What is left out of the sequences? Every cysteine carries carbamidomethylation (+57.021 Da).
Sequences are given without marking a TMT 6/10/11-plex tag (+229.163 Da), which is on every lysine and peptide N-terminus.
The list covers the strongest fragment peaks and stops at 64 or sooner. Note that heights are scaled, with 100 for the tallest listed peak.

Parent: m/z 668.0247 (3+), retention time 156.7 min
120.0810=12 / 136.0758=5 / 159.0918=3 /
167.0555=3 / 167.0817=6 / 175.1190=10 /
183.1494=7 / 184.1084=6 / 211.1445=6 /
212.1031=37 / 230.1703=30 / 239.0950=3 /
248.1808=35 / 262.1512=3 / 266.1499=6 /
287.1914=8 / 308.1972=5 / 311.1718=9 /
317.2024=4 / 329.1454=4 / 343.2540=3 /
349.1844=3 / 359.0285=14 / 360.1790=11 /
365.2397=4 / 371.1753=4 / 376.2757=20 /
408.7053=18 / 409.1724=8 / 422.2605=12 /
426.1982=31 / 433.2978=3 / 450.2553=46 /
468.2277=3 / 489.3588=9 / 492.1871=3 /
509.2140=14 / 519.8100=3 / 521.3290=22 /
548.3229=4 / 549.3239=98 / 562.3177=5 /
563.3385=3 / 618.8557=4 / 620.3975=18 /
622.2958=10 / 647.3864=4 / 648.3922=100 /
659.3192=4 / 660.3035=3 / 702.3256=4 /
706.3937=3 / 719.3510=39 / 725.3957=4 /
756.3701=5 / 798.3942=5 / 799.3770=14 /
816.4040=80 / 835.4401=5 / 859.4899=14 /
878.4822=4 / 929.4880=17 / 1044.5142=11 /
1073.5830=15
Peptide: GYVVPNVDLPPLCSSR
P(correct): 0.99
Competing matches: none
Mods: only the fixed ones | Elemental formula: C86[13C]4H145N22[15N]O26S | Theoretical neutral mass: 2001.0556 Da | Bonds covered: 14 of 15 | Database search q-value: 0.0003 | Protein's organism: Homo sapiens | Measured neutral mass: 2001.052 Da | Residues whose order the peaks leave open: P5-N6
Peak labels: 175.1190 y1, 262.1512 y2, 349.1844 y3, 509.2140 y4, 622.2958 y5, 719.3510 y6, 360.1790 y6(2+), 816.4040 y7, 408.7053 y7(2+), 929.4880 y8, 1044.5142 y9, 287.1914 b1, 450.2553 b2, 549.3239 b3, 648.3922 b4, 859.4899 b6, 1073.5830 b8, 492.1871 y4-NH3, 702.3256 y6-NH3, 798.3942 y7-H2O, 799.3770 y7-NH3, 422.2605 a2, 521.3290 a3, 620.3975 a4, 183.1494 int. LP-CO, 184.1084 int. PN-CO, 211.1445 int. LP, 212.1031 int. PN, 308.1972 int. LPP, 311.1718 int. VPN, 329.1454 int. NVD, 371.1753 int. PLC, 426.1982 int. PNVD, 468.2277 int. PPLC, 136.0758 imm(Y), 230.1703 intact tag

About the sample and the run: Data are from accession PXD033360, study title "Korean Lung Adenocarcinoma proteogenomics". Sample source (organism): Homo sapiens. Sample details: material: lung tissue; clinical group: never-smoker lung adenocarcinoma without EGFR or ALK alteration; extract: tryptic peptides, high-pH reversed-phase fraction, global proteome; fraction: 6. Proteins were proteolysed with trypsin. Note that the data were acquired on Q Exactive with HCD fragmentation.